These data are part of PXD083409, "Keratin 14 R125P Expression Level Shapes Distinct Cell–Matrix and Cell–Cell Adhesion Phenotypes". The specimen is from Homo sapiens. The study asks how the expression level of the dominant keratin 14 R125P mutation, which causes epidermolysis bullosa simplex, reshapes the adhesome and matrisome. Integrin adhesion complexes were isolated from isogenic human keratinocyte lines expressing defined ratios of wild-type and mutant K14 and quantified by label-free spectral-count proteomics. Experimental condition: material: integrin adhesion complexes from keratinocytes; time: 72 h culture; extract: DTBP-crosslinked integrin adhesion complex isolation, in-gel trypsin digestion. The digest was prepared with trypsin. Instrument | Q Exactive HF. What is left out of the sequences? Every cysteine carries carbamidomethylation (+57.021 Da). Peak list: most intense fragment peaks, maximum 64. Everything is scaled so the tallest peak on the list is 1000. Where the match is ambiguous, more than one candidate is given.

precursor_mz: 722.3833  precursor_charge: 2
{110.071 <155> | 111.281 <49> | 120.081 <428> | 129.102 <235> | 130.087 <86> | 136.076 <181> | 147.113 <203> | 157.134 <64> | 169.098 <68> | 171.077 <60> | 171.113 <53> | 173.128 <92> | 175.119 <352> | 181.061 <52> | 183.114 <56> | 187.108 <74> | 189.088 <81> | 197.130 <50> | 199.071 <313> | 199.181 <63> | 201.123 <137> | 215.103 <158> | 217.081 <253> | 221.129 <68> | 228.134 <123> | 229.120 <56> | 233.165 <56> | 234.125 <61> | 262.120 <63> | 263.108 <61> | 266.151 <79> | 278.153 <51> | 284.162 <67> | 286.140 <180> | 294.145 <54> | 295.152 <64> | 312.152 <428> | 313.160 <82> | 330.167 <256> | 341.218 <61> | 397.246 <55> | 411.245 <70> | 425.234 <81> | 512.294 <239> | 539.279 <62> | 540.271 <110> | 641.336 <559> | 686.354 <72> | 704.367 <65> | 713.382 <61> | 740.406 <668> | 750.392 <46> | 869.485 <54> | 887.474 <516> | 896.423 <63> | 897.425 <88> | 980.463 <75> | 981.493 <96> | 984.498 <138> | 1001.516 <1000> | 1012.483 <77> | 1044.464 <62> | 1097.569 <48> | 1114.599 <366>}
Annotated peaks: 175.12: y1, 411.25: y3, 512.29: y4, 641.34: y5, 740.41: y6, 887.47: y7, 1001.52: y8, 1114.60: y9, 217.08: b2, 330.17: b3, 704.37: b6, 295.15: y2-NH3, 984.50: y8-NH3, 1097.57: y9-NH3, 199.07: b2-H2O, 312.15: b3-H2O, 539.28: b5-H2O, 540.27: b5-NH3, 686.35: b6-H2O, 189.09: a2, 713.38: precursor-H2O²⁺, 173.13: internal SL-CO, 183.11: internal SL-H2O, 201.12: internal SL, 228.13: internal LN, 229.12: internal VE, 234.13: internal NF-CO, 262.12: internal NF, 341.22: internal LLN, 110.07: immonium H, 120.08: immonium F
Likeliest peptide: ESLLNFVETVHR
Match confidence: 99%
Formula: C64H102N18O20; Error: +0.2 ppm; Intensity explained: 71%; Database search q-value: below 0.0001; Species: Homo sapiens; Measured neutral mass: 1442.752 Da